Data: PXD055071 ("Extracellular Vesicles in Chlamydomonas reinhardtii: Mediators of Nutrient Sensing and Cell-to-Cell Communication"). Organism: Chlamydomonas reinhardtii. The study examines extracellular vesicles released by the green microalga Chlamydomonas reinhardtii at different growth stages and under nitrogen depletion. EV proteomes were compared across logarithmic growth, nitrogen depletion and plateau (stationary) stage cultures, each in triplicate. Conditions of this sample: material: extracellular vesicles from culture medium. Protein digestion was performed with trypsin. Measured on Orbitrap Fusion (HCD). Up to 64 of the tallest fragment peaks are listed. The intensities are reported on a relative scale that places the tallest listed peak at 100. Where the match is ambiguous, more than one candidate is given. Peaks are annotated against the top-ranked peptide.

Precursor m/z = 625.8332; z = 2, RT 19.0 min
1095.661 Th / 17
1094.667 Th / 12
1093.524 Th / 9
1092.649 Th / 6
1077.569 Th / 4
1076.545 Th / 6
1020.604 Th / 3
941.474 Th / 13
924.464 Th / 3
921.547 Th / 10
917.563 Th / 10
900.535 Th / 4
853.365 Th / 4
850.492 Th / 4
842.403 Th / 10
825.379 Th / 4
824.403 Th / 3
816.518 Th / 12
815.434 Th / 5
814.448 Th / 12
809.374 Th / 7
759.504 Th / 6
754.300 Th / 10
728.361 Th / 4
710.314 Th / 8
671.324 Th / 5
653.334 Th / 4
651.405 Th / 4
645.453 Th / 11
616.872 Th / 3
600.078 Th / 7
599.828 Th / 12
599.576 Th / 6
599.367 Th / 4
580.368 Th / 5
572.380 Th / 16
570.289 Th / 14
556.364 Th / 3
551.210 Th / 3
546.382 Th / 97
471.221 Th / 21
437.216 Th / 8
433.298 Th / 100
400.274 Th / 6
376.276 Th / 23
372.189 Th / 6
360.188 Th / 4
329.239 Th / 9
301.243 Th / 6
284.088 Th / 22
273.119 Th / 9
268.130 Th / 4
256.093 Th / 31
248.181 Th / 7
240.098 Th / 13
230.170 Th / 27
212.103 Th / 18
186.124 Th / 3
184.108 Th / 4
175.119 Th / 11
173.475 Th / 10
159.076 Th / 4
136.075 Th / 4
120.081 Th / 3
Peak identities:
| m/z | ion |
|---|---|
| 120.08 | imm. F |
| 175.12 | y1 |
| 230.17 | whole tag |
| 273.12 | y2-NH3 |
| 301.24 | a1 |
| 329.24 | b1 |
| 400.27 | b2 |
| 437.22 | y3 |
| 814.45 | b6 |
| 1076.55 | b8 |
Candidate: [TMT6plex]-VAEGIDFDR
ID confidence: 0.90
Next best: nothing close
Mass error: +1.0 ppm
Intensity explained: 13%
Cleavages seen: 4 of 8
Protein's organism: Chlamydomonas reinhardtii
Observed mass: 1249.652 Da